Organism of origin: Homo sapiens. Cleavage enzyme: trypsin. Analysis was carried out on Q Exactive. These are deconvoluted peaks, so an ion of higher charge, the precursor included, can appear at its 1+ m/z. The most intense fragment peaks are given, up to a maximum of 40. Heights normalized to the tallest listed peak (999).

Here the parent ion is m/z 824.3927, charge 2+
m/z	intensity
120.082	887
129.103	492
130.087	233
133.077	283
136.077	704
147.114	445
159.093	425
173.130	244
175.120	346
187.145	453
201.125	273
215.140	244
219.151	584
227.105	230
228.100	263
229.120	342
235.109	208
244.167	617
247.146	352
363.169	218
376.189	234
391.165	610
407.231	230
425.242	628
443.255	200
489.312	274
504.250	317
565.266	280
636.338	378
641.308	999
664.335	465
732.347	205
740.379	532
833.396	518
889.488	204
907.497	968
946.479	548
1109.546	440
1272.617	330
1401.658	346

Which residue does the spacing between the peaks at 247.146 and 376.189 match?
Delta = 129.043; match: glutamate (E) (residue mass 129.043).

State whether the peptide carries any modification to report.
No, nothing to report.

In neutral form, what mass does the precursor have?
It comes to 1646.771 Da, via (m/z − 1.00728) × 2.

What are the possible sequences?
1. FVEYYLTSFHEGR, probability 0.99

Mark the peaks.
ion	m/z
imm(F)	120.082
imm(Y)	136.077
y1	175.120
a2	219.151
b2	247.146
b3	376.189
y6	732.347
y7	833.396
y8	946.479
y9	1109.546
y10	1272.617
y11	1401.658

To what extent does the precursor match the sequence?
From the calculated m/z, 824.3937, an error of -1.2 ppm follows.